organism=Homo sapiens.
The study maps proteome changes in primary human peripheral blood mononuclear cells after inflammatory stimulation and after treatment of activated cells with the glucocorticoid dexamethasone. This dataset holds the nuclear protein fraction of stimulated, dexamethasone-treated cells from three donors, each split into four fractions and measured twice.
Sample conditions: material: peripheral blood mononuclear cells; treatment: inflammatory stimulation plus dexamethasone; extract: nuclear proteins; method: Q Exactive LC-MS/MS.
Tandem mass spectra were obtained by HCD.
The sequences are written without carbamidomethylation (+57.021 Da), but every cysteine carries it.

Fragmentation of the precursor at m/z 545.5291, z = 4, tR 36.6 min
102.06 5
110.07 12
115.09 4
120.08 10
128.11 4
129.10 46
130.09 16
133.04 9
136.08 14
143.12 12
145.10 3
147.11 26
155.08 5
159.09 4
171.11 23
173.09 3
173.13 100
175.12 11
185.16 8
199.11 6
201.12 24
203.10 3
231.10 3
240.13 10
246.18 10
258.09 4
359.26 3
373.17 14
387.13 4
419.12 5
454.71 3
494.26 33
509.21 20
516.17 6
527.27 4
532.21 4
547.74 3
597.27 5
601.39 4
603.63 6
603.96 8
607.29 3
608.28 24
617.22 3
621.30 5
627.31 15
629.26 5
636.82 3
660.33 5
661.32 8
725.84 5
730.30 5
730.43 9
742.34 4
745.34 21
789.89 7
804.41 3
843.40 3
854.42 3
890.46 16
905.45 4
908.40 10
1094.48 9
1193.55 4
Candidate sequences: {"SLVATEKEKVWYHVCSSR": 0.99}
Modified residues: only the fixed ones
Explained intensity: 60%
Measured neutral mass: 2178.087 Da
Order taken from the database: S1-L2, C15-S17
Peak labels:
- 175.12: y1
- 509.21: y4
- 608.28: y5
- 745.34: y6
- 373.17: y6(2+)
- 908.40: y7
- 454.71: y7(2+)
- 1094.48: y8
- 547.74: y8(2+)
- 1193.55: y9
- 597.27: y9(2+)
- 661.32: y10(2+)
- 725.84: y11(2+)
- 789.89: y12(2+)
- 854.42: y13(2+)
- 603.63: y14(3+)
- 627.31: y15(3+)
- 660.33: y16(3+)
- 201.12: b2
- 173.13: a2
- 143.12: internal VA-28
- 145.10: internal AT-28
- 155.08: internal AT-18
- 171.11: internal VA
- 173.09: internal AT
- 203.10: internal TE-28
- 231.10: internal TE
- 102.06: Imm-E
- 110.07: Imm-H
- 133.04: Imm-C(cam)
- 136.08: Imm-Y
- 159.09: Imm-W
- 603.96: y14(3+) 13C